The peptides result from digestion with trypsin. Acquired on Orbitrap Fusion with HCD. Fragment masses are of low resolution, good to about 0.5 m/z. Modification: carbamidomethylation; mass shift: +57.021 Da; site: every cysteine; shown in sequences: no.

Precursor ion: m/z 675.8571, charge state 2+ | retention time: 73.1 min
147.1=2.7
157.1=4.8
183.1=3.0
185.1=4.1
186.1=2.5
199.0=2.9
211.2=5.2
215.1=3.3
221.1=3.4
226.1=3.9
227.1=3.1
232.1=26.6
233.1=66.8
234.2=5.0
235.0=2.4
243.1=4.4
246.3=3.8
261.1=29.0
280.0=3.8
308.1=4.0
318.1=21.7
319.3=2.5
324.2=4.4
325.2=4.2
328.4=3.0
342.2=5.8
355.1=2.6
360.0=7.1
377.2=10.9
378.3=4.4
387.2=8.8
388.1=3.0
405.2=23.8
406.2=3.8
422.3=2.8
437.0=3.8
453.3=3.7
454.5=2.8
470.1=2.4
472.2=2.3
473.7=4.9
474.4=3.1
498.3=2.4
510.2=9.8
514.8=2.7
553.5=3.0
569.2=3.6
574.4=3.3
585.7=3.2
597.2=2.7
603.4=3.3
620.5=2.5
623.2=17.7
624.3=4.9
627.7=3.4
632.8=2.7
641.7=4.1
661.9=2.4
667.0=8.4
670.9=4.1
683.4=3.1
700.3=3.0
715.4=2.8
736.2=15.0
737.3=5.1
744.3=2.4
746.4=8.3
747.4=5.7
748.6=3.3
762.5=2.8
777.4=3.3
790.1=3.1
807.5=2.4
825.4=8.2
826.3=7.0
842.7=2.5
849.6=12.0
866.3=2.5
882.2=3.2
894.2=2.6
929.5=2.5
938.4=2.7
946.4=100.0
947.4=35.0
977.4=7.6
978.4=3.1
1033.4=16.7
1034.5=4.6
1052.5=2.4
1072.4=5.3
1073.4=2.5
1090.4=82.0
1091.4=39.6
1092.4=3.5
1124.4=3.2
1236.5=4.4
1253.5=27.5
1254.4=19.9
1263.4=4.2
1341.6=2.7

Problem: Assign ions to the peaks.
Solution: y1-H2O (157.1), y2-NH3 (215.1), y2 (232.1), a2 (233.1), b2-H2O (243.1), b2 (261.1), b3 (318.1), a4 (377.2), b4-H2O (387.2), b4-H2O 13C (388.1), b4 (405.2), b4 13C (406.2), y4 (510.2), b6-H2O (597.2), y5 (623.2), y5 13C (624.3), p-H2O^2+ (667.0), y6 (736.2), y6 13C (737.3), y7 (849.6), y8 (946.4), y8 13C (947.4), y9 (1033.4), y9 13C (1034.5), y10-H2O (1072.4), y10-H2O 13C (1073.4), y10 (1090.4), y10 13C (1091.4), y11-NH3 (1236.5), y11 (1253.5), y11 13C (1254.4)

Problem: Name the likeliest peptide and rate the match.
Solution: PYGSPILLYDGR
Confidence: 0.98

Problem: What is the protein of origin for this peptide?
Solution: Lipoprotein (HMPREF0389_01111, D6GQY3), residues 74 to 85.

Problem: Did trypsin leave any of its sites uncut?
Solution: No, none.

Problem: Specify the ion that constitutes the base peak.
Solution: The signal at m/z 946.4 corresponds to y8, namely the last 8 residues (PILLYDGR), charge 1+.

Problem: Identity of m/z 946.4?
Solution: The annotation at m/z 946.4 is y8, which stands for the last 8 residues (PILLYDGR), charge 1+.